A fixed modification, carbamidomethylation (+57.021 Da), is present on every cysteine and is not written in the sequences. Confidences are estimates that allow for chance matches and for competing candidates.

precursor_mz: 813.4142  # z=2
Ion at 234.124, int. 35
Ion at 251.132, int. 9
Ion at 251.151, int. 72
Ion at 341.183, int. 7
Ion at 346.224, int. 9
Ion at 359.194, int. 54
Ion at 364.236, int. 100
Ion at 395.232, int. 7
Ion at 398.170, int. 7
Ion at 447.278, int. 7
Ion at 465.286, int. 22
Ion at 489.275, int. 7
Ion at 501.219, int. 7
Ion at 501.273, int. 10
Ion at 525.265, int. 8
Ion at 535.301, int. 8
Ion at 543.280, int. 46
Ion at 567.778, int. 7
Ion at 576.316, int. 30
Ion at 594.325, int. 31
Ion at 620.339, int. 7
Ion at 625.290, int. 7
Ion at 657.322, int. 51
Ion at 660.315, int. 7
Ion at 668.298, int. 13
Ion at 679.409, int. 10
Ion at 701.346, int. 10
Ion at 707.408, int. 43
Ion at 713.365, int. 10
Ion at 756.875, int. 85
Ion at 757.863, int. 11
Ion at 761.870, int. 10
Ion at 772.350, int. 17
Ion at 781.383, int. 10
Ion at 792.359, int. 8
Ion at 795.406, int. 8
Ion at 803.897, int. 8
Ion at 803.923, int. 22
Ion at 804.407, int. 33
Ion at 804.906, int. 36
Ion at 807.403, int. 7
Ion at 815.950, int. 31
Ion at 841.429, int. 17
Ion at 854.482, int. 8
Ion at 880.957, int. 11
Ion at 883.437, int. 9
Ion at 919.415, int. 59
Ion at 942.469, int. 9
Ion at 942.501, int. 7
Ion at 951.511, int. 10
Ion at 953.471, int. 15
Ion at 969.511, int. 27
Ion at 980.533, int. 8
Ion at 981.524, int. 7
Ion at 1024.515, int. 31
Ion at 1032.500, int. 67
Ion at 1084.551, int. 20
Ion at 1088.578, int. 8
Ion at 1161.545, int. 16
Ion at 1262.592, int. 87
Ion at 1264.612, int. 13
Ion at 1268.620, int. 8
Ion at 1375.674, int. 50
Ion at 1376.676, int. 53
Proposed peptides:
#1 IHITELFDNPSPDK, probability 99%
Modifications: none
Chemical formula: C73H112N18O24
Calculated mass: 1624.8097 Da
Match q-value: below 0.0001
Measured neutral mass: 1624.814 Da
Residues the ladder does not order: P10-S11, P12-K14
Fragment matches: y3 at 359.194; y5 at 543.280; y6 at 657.322; y7 at 772.350; y8 at 919.415; y9 at 1032.500; y10 at 1161.545; y11 at 1262.592; y12 at 1375.674; y13++ at 756.875; b2 at 251.151; b3 at 364.236; b4 at 465.286; b5 at 594.325; b6 at 707.408; b7 at 854.482; b8 at 969.511; y3-H2O at 341.183; y5-H2O at 525.265; b3-H2O at 346.224; b4-H2O at 447.278; b5-H2O at 576.316; precursor-H2O++ at 804.407; precursor-NH3++ at 804.906; y12 M+1 at 1376.676

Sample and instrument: Organism of origin: Adineta vaga. Sample details: material: whole animal soluble protein extract. Protease: trypsin. Which instrument? timsTOF Pro.